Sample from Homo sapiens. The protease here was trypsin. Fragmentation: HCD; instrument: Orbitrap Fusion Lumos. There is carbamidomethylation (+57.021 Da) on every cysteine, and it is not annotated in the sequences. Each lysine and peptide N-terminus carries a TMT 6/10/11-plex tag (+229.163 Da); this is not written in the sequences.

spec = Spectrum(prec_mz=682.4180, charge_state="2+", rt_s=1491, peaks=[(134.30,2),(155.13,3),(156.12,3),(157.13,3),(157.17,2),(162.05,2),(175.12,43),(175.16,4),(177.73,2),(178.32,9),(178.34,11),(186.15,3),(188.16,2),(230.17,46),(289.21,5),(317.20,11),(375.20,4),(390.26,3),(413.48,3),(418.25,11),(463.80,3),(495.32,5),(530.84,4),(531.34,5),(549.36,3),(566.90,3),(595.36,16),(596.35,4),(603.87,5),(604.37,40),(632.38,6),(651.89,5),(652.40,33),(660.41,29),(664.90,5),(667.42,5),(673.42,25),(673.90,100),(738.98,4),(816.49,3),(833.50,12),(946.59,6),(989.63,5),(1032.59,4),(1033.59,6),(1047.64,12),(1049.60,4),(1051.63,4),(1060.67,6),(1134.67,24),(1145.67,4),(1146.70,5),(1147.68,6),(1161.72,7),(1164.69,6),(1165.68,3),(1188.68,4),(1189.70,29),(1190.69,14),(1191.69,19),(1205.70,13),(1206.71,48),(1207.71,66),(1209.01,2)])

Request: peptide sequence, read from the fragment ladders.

The precursor is at m/z 682.4180, its charge is 2+, and its neutral mass is 1362.821 Da.

In the y series, reading runs from the C-terminus and begins at water plus a proton (19.018):
y1 175.12: +156.10 = R
y3 375.20: +200.08 = perhaps A + E (order unknown)
y5 833.50: +458.30 = perhaps K(+229.16) + T (order unknown)
y6 946.59: +113.09 = L/I
y7 1047.64: +101.05 = T
Going from the last y ion to the whole peptide (MH+): 316.19 = S with the terminal +229.16

b series, read from the N-terminus, starting from a proton (1.007):
b1 317.20: +316.19 = S with the terminal +229.16
b2 418.25: +101.05 = T
b3 531.34: +113.09 = L/I
b4 632.38: +101.04 = T
b5 989.63: +357.25 = K(+229.16)
b6 1060.67: +71.04 = A
b7 1189.70: +129.03 = E
Difference between MH+ less water and the last b ion: 156.12 = R

Spectrum assigned to STLTKAER (calc. 1362.824 Da). The masses do not tell L from I, so that choice is not read from the ladders.

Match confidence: 99%
Ion assignments: 175.12 = y1 | 230.17 = tag ion | 289.21 = a1 | 317.20 = b1 | 375.20 = y3 | 390.26 = a2 | 418.25 = b2 | 495.32 = b5++ | 530.84 = b6++ | 531.34 = b3 | 595.36 = b7++ | 632.38 = b4 | 673.42 = parent-H2O++ | 673.90 = parent-NH3++ | 816.49 = y5-NH3 | 833.50 = y5 | 946.59 = y6 | 989.63 = b5 | 1047.64 = y7 | 1060.67 = b6 | 1161.72 = a7 | 1189.70 = b7